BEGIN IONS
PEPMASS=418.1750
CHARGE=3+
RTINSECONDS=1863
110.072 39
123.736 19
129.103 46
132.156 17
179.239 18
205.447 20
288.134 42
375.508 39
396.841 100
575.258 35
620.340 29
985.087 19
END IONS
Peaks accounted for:
mz,ion
110.072,Imm-H
129.103,y1-H2O
288.134,y5++
396.841,precursor-CH4SO+++
575.258,y5
Likeliest peptide: M(+15.99)YETHHGM(+15.99)SK (tentative, 60%)
Neutral mass: 1251.503 Da

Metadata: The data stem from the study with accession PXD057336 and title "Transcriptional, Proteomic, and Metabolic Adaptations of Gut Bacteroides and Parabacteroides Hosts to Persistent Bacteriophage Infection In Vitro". The protein sample was treated with trypsin for digestion. Tandem mass spectra were obtained on Orbitrap Exploris 480 by means of HCD fragmentation.